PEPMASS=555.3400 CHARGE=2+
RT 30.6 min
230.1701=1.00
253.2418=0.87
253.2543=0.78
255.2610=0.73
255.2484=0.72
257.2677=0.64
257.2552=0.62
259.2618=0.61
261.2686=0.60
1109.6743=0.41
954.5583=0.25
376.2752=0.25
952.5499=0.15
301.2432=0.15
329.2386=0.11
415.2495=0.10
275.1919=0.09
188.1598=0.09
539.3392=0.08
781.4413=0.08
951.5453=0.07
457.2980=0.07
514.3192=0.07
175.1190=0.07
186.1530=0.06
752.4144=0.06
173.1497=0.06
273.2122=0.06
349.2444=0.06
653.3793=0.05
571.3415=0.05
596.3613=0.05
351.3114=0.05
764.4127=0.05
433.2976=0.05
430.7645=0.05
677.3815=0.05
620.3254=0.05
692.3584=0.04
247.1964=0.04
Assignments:
ion	m/z
y1 +K(tmt)	376.2752
y2 +G	433.2976
y3 +Y	596.3613
b3 +(tmt)-GGA	415.2495
b4 +V	514.3192
b5 +Y	677.3815
parent	1109.6743
whole tag	230.1701
Possible identities: {"(tmt)-GGAVYGK(tmt)": "90%"}
Precursor mass error: +0.7 ppm | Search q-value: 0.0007 | Source protein: Aldose 1-epimerase (KIW84_010805, A0A9D4YN18) | Location: 287-293 | Protein's organism: Pisum sativum | Neutral mass: 1108.665 Da | Order not fixed by the main ion series: G1-A3

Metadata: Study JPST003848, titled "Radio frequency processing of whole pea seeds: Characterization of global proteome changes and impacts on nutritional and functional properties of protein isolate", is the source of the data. Derived from Lathyrus oleraceus subsp. oleraceus. Sample details: material: seed protein isolate. Digestion protease: trypsin. MS instrument: Q Exactive.